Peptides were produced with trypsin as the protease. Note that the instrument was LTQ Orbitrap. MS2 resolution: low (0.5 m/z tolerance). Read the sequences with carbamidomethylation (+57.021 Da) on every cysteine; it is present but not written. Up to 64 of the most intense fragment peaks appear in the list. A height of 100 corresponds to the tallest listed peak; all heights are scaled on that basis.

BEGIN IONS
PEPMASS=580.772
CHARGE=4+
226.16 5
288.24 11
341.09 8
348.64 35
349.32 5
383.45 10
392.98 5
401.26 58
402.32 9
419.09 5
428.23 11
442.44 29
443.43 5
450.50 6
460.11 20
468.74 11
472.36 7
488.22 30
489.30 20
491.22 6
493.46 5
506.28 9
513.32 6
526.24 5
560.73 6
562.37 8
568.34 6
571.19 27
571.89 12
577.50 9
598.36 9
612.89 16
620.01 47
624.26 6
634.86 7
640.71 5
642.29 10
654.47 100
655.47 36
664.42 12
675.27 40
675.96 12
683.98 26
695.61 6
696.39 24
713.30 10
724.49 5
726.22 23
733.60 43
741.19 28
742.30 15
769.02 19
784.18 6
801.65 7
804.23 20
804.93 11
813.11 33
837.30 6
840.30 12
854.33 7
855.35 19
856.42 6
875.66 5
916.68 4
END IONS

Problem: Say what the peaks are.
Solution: y5 at 696.39, y5++ at 348.64, y7++ +RE at 491.22, y10++ +AAD at 620.01, y11++ +Q at 683.98, y12++ +V at 733.60, y13++ +A at 769.02, y15++ +AA at 840.30, y16++ +A at 875.66, y19+++ +AGL at 664.42, y22+++ +GGA at 726.22, b6 at 401.26, b8 +GL at 571.19, b9 +A at 642.29, b10 +A at 713.30, b12 +AA at 855.35, b12++ at 428.23, b15++ +VQA at 577.50, b16++ +A at 612.89, b19++ +DRE at 813.11, y5-H3PO4 at 598.36, y7-H3PO4++ at 442.44, b9-H2O at 624.26, b13-H2O++ at 468.74, b15-H2O++ at 568.34, y14++ or b19-H2O++ at 804.23, b6 iso1 at 402.32, b12 iso1 at 856.42

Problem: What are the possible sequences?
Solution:
1. GSGGAAGLAAAAVQAADREPS[+79.9663]QER, high